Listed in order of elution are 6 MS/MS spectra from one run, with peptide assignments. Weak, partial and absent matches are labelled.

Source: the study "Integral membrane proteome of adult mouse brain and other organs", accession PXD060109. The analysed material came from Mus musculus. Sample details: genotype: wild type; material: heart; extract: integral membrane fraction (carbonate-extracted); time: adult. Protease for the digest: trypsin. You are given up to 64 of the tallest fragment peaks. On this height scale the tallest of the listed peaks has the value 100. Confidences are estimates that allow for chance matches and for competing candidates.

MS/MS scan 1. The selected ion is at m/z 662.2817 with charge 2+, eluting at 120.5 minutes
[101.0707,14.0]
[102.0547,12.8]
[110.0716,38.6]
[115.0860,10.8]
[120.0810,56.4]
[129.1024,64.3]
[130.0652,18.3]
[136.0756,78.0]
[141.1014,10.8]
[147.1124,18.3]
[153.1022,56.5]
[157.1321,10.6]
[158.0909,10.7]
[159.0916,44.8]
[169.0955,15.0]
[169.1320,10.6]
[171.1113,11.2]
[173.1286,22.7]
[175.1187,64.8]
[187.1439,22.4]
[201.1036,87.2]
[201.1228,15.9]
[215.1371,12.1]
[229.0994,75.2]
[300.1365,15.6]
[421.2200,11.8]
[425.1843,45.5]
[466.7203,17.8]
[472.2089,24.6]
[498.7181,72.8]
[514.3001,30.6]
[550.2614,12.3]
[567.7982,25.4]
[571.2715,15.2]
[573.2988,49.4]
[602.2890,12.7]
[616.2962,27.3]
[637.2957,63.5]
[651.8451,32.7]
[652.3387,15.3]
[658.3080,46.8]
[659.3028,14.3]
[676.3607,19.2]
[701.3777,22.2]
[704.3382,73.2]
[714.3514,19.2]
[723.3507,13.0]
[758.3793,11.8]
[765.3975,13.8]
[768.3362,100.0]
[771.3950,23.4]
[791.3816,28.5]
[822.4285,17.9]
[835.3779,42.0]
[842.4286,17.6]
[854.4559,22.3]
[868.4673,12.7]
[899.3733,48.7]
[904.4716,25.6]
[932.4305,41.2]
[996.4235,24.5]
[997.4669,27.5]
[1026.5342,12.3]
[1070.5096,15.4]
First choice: C[+39.9949]LAPMMSEVM[+15.9949]R, probability 0.70
Fragment annotation: 175.12 = y_1 +R; 421.22 = y_3 +VM[+15.9949]; 550.26 = y_4 +E; 637.30 = y_5 +S; 768.34 = y_6 +M; 899.37 = y_7 +M; 996.42 = y_8 +P; 498.72 = y_8^2; 425.18 = b_4; 158.09 = y_1-NH3; 573.30 = y_5-CH4SO; 704.34 = y_6-CH4SO; 835.38 = y_7-CH4SO; 932.43 = y_8-CH4SO; 466.72 = y_8-CH4SO^2; 229.10 = a_2; 300.14 = a_3; 102.05 = immonium E

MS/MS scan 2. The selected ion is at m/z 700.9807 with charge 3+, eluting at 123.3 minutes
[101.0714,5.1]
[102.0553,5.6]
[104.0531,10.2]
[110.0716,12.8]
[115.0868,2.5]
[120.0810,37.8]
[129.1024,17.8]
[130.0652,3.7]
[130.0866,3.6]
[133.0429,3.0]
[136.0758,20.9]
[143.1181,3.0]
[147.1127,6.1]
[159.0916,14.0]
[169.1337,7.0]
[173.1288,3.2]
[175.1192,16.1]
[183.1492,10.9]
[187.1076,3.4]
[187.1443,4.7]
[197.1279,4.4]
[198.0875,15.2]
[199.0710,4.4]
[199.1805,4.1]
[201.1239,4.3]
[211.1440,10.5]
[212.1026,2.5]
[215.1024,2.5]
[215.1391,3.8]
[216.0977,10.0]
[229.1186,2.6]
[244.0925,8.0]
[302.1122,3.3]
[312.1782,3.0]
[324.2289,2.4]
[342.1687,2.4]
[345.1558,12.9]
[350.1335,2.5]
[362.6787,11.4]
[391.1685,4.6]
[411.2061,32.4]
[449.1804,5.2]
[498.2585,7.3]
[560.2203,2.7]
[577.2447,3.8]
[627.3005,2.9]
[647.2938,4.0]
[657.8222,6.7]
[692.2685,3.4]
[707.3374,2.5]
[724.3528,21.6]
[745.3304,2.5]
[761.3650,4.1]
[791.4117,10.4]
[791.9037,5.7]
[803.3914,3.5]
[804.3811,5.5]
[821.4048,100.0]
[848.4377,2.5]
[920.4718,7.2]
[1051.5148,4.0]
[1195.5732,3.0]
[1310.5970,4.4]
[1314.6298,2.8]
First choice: none found

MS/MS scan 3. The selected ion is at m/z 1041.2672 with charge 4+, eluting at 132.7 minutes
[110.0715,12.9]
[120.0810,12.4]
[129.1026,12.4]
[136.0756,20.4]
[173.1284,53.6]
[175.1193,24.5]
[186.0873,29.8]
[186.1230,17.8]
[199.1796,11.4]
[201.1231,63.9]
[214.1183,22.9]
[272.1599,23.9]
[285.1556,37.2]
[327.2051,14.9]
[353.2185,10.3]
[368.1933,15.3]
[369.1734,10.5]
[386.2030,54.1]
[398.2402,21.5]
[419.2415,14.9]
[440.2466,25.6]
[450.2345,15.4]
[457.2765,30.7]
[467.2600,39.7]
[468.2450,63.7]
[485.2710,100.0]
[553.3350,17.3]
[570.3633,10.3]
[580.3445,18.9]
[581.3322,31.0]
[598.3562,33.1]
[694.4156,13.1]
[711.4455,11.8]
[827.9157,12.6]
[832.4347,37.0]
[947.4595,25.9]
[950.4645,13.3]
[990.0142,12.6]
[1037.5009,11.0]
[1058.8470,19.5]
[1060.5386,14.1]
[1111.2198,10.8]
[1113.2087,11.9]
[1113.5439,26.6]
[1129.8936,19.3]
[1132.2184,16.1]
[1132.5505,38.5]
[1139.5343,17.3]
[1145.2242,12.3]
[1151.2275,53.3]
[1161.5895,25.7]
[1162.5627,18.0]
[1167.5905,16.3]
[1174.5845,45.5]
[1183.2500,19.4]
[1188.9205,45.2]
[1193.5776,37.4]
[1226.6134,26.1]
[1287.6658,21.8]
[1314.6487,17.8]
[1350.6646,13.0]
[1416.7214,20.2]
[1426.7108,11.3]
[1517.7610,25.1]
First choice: SLANVILGGYGTTS[+27.9949]TAGGKPM[+15.9949]EISGTHTEINLDNAVEMIR, probability 0.30; alternatively SLANVILGGYGTT[+27.9949]STAGGKPM[+15.9949]EISGTHTEINLDNAVEMIR, probability 0.15; alternatively SLANVILGGYGT[+27.9949]TSTAGGKPM[+15.9949]EISGTHTEINLDNAVEMIR, probability 0.15; alternatively SLANVILGGYGTTST[+27.9949]AGGKPM[+15.9949]EISGTHTEINLDNAVEMIR, probability 0.15
The doubt is over which residue is modified.
Fragment annotation, taking the likeliest candidate: 175.12 = y_1 +R; 419.24 = y_3 +MI; 832.43 = y_7; 947.46 = y_8 +D; 1060.54 = y_9 +L; 1174.58 = y_10 +N; 1287.67 = y_11 +I; 1416.72 = y_12 +E; 1517.76 = y_13 +T; 827.92 = y_14^2 +H; 950.46 = y_17^2 +SGT; 1193.58 = y_21^2; 1314.65 = y_24^2 +GGK; 1058.85 = y_30^3; 1113.21 = y_31^3 +Y; 1132.22 = y_32^3 +G; 1151.23 = y_33^3 +G; 1188.92 = y_34^3 +L; 1226.61 = y_35^3 +I; 201.12 = b_2 +SL; 272.16 = b_3 +A; 386.20 = b_4 +N; 485.27 = b_5 +V; 598.36 = b_6 +I; 711.45 = b_7 +L; 368.19 = b_4-H2O; 369.17 = b_4-NH3; 467.26 = b_5-H2O; 468.25 = b_5-NH3; 580.34 = b_6-H2O; 581.33 = b_6-NH3; 694.42 = b_7-NH3; 173.13 = a_2; 457.28 = a_5; 570.36 = a_6; 186.09 = internal AN; 186.12 = internal GK; 214.12 = internal NV; 285.16 = internal ANV; 327.21 = internal NVI; 398.24 = internal LANV; 110.07 = immonium H; 136.08 = immonium Y; 1113.54 = y_31^3+i; 1132.55 = y_32^3+i

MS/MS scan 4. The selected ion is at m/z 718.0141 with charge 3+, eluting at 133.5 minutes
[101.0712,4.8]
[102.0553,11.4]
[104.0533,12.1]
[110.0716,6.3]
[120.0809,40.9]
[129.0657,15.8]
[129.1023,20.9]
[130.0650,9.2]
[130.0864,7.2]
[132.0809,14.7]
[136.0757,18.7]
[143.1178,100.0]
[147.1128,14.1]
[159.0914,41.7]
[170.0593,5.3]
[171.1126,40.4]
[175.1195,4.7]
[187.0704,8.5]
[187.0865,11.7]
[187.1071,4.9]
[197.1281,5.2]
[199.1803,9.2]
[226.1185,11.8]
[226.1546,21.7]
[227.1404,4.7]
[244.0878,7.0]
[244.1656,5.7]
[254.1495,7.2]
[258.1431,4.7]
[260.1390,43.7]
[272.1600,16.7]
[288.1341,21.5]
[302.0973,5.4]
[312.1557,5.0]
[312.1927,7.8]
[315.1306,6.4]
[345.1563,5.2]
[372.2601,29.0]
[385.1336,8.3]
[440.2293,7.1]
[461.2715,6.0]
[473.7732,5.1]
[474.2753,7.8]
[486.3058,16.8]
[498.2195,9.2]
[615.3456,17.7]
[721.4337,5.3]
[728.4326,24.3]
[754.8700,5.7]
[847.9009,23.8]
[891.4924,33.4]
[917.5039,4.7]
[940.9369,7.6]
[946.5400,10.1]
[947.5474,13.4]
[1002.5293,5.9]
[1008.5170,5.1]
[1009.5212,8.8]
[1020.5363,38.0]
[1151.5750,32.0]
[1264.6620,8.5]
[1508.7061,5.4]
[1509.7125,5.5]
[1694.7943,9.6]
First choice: GITWGEDT[+27.9949]LMEYLENPKK, probability 0.85
Monoisotopic mass: 2151.0194 Da
Matched intensity: 71%
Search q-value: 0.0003
Order not shown by the fragments: G1-I2, G5-E6, D7-T8, P16-K17
Fragment annotation: 147.11 = y_1 +K; 372.26 = y_3 +PK; 486.31 = y_4 +N; 615.35 = y_5 +E; 728.43 = y_6 +L; 891.49 = y_7 +Y; 1020.54 = y_8 +E; 1151.58 = y_9 +M; 1264.66 = y_10 +L; 754.87 = y_12^2 +DT[+27.9949]; 1694.79 = y_14 +GE; 847.90 = y_14^2; 940.94 = y_15^2 +W; 171.11 = b_2 +GI; 272.16 = b_3 +T; 129.10 = y_1-H2O; 130.09 = y_1-NH3; 1002.53 = y_8-H2O; 254.15 = b_3-H2O; 440.23 = b_4-H2O; 143.12 = a_2; 244.17 = a_3; 187.07 = internal GE; 226.15 = internal PK; 260.14 = internal TW-CO; 288.13 = internal TW; 302.10 = internal GED; 345.16 = internal TWG; 102.06 = immonium E; 104.05 = immonium M; 136.08 = immonium Y; 159.09 = immonium W

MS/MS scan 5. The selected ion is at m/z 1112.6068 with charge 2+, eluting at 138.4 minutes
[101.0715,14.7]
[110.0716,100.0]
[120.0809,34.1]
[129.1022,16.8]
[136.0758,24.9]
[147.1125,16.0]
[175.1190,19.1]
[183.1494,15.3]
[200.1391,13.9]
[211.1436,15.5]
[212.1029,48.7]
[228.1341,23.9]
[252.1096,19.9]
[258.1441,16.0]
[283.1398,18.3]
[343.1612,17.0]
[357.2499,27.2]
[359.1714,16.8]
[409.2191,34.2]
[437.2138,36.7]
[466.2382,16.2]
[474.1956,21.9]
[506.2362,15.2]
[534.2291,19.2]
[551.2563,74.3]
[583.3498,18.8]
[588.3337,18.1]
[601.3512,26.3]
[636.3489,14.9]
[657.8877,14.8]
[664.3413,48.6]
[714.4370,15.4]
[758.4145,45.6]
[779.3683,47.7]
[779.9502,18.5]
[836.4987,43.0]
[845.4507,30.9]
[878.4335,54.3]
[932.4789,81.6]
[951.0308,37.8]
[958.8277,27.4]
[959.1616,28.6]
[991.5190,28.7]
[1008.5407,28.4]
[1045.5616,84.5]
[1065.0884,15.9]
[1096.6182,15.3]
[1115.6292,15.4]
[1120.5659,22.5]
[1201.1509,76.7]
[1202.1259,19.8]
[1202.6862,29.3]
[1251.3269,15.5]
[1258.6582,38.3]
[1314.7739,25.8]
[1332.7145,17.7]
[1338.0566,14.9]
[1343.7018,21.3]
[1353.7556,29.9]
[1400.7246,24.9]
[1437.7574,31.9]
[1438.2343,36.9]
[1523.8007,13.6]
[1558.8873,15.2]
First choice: K[+27.9949]LEALLQGGEVEEVILQAEK, probability 0.35
Fragment annotation: 147.11 = y_1 +K; 588.33 = y_5; 1343.70 = y_12; 1400.72 = y_13 +G; 583.35 = b_5; 1523.80 = b_14; 258.14 = y_2-H2O; 129.10 = a_1; 101.07 = immonium Q

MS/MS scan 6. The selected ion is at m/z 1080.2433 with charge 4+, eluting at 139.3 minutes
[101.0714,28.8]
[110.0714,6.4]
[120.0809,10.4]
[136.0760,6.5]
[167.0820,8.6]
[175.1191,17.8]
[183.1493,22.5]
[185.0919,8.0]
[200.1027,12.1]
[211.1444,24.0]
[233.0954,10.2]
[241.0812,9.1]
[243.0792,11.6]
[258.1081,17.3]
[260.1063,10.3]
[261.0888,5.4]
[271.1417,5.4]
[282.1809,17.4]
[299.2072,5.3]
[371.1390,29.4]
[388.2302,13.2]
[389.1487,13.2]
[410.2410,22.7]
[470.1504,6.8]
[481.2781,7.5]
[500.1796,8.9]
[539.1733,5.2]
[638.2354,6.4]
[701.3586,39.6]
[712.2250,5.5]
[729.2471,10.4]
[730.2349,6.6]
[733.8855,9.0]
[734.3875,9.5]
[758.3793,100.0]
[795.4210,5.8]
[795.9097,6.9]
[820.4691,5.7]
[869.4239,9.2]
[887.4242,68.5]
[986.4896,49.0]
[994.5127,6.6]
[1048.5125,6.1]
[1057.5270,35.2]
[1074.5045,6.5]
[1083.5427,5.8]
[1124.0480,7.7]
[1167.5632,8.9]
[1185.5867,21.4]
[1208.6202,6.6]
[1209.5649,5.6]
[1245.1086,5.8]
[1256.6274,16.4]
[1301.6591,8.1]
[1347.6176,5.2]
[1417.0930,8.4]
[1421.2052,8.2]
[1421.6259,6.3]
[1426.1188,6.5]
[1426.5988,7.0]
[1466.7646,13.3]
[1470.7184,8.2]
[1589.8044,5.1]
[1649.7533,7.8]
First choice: EMQENDASMQNVVFDYLHATAFQGTPLAQAVEGPSENVR with an aluminium ion in place of three protons (+23.958 Da); the site is not settled, probability 0.40
Fragment annotation: 175.12 = y_1 +R; 388.23 = y_3 +NV; 701.36 = y_6 +PSE; 758.38 = y_7 +G; 887.42 = y_8 +E; 986.49 = y_9 +V; 1057.53 = y_10 +A; 1185.59 = y_11 +Q; 1256.63 = y_12 +A; 1466.76 = y_14 +PL; 733.89 = y_14^2; 1167.56 = y_32^3; 261.09 = b_2 +EM; 389.15 = b_3 +Q; 1426.60 = b_25^2; 243.08 = b_2-H2O; 371.14 = b_3-H2O; 500.18 = b_4-H2O; 729.25 = b_6-H2O; 730.23 = b_6-NH3; 233.10 = a_2; 167.08 = internal PS-H2O; 183.15 = internal PL-CO; 185.09 = internal PS; 200.10 = internal AQ; 211.14 = internal PL; 258.11 = internal QE; 260.11 = internal MQ; 271.14 = internal AQA; 282.18 = internal PLA; 410.24 = internal PLAQ; 481.28 = internal PLAQA; 101.07 = immonium Q; 110.07 = immonium H; 120.08 = immonium F; 136.08 = immonium Y; 734.39 = y_14^2+i